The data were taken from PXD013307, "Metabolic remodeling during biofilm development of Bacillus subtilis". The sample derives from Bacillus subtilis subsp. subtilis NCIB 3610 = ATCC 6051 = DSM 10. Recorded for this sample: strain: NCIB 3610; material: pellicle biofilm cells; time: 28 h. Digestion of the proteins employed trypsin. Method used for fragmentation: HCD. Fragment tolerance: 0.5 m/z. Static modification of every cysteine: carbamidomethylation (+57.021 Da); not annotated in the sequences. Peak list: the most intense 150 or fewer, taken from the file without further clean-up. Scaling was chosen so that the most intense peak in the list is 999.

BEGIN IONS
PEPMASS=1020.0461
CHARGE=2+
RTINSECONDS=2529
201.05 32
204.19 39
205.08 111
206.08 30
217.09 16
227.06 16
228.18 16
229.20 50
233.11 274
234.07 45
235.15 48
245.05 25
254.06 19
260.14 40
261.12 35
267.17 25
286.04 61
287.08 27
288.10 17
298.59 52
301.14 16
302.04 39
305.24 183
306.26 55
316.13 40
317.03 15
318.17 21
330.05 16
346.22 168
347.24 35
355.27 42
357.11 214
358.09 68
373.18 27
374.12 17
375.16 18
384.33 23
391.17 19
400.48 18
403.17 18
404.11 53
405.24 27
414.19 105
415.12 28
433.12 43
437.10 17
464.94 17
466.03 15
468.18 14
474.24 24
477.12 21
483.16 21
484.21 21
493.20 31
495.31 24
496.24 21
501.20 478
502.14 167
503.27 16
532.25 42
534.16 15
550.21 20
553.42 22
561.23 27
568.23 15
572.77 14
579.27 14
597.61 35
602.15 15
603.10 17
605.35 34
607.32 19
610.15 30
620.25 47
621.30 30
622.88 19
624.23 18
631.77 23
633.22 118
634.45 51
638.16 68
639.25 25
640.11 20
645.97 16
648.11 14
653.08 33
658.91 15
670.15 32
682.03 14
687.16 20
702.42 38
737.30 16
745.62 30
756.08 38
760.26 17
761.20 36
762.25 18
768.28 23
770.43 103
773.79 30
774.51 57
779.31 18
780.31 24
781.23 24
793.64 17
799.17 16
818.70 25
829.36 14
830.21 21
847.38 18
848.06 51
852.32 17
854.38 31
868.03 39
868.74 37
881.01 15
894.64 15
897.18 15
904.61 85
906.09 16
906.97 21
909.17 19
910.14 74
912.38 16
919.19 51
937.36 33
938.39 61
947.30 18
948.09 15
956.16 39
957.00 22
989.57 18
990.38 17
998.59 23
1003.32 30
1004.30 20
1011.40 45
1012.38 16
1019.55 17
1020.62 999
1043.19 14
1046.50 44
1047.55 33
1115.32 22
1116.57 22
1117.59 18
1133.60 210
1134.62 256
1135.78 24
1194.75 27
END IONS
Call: TMLFGPMKPVGLEHPVTGK
Est. probability: 99%
Other candidates: none
PTMs: none; Theoretical neutral mass: 2038.0744 Da; Share of listed intensity explained: 28%; Bond coverage: 10 of 18; From protein: Methylenetetrahydrofolate--tRNA-(uracil-5-)-methyltransferase TrmFO (trmFO, P39815)
Assigned peaks: 501.20 y5 | 233.11 b2 | 1133.60 y11 | 305.24 y3 | 346.22 b3 | 502.14 y5 M+1 | 205.08 a2 | 638.16 y6 | 404.11 y4 | 620.25 y6-H2O | 532.25 b5-H2O | 868.03 b16^2+ | 204.19 y2 | 493.20 b4 | 639.25 y6 M+1 | 318.17 a3 | 550.21 b5 | 760.26 b7-H2O